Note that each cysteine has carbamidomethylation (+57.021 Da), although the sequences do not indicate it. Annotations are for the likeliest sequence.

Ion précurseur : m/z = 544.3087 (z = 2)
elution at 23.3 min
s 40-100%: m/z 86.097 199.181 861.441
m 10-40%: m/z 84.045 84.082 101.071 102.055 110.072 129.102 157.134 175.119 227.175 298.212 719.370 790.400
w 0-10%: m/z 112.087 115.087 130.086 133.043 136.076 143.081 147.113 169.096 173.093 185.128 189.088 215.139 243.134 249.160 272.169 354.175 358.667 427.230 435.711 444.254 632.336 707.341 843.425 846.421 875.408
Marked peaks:
* 175.12 = y1 +R
* 444.25 = y4 +PTA
* 632.34 = y6 +ST
* 719.37 = y7 +S
* 790.40 = y8 +A
* 861.44 = y9 +A
* 227.18 = b2 +IL
* 298.21 = b3 +A
* 427.23 = y4-NH3
* 843.43 = y9-H2O
* 199.18 = a2
* 115.09 = int AA-CO
* 143.08 = int AA
* 157.13 = int LA-CO
* 173.09 = int TA
* 185.13 = int LA
* 189.09 = int ST
* 86.10 = Imm-L/I
* 112.09 = Imm-R-NH3
Peptide candidates:
1) ILAASSTPTAR	99%
Modified residues: none; Elemental formula: C46H82N14O16; Theoretical neutral mass: 1086.6033 Da; Precursor mass error: -0.4 ppm; Bond coverage: 6 of 10; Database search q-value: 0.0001; Taxon: Toxoplasma gondii; Measured neutral mass: 1086.603 Da; Order not fixed by the main ion series: S6-T7, P8-A10

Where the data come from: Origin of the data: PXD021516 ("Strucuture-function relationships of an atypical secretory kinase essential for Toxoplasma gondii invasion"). Sample from Toxoplasma gondii GT1. Enzyme used for proteolysis: trypsin. Instrument: Q Exactive Plus.